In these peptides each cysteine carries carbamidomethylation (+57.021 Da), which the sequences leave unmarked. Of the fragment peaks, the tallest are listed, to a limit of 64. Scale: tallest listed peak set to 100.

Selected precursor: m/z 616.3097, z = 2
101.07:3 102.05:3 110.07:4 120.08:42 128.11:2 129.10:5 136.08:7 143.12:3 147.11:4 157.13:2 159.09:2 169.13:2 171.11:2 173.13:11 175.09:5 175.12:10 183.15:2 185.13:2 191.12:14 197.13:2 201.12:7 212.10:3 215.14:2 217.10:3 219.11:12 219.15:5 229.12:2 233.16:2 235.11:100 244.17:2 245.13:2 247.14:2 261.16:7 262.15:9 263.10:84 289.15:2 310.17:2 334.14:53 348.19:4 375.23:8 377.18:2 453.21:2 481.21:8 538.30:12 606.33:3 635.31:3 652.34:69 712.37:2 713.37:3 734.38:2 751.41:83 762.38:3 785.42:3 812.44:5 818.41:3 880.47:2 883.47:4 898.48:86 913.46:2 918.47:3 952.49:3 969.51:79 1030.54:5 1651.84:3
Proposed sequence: DFAFVNYISR (confidence 99%)
Mods: none | Elemental formula: C58H82N14O16 | Monoisotopic mass: 1230.6033 Da | Precursor error: +1.2 ppm | Matched intensity: 87% | Observed mass: 1230.605 Da | Residues the ladder does not order: D1-F2
Labelled peaks: F immonium 120.08, Y immonium 136.08, int(IS-CO) 173.13, y1+ 175.12, int(FA-CO) 191.12, int(IS) 201.12, int(FA) 219.11, int(FV-CO) 219.15, a2+ 235.11, y2-NH3+ 245.13, int(FV) 247.14, y2+ 262.15, b2+ 263.10, b3+ 334.14, y3+ 375.23, int(VNY) 377.18, a4+ 453.21, b4+ 481.21, y4+ 538.30, y5-NH3+ 635.31, y5+ 652.34, y6-NH3+ 734.38, y6+ 751.41, y7-H2O+ 880.47, y7+ 898.48, y8-NH3+ 952.49, y8+ 969.51

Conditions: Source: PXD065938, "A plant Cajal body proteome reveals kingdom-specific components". The sample is from Nicotiana benthamiana. The sample: material: leaf nuclear fractions and isolated Cajal bodies; extract: fluorescence-activated sorted nuclei and particles, crosslink reversed; method: label-free, Orbitrap Exploris 480, top20 HCD; pooled peak list. Proteolysis was carried out with trypsin. Fragment m/z values are singly charged equivalents where a charge could be assigned, and as recorded otherwise.